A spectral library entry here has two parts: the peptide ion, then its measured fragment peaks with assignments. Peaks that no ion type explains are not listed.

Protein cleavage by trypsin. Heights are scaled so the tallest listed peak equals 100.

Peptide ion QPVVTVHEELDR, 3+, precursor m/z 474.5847
110.07 82 H immonium
173.13 16 internal-VT-28
175.12 31 y1
201.12 8 internal-VT
209.10 18 b2-17
403.23 7 y3
507.29 11 b5-18
532.27 20 y4
606.36 16 b6-18
643.30 7 y5-18
661.32 50 y5
798.37 100 y6
897.45 18 y7
998.49 21 y8
1097.56 19 y9
1196.64 9 y10
Confidence in the match: secure

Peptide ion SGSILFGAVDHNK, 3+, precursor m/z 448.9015
110.07 20 H immonium
117.07 28 a2
120.08 100 F immonium
129.10 65 y1-18
147.11 20 y1
173.13 47 internal-SI-28
201.12 27 internal-SI
205.10 10 internal-FG
261.16 26 y2
327.17 12 b4-18
398.21 29 y3
513.24 28 y4
612.31 30 y5
683.35 16 y6
722.35 12 y7-18
740.37 97 y7
887.44 61 y8
1000.52 17 y9
Confidence in the match: secure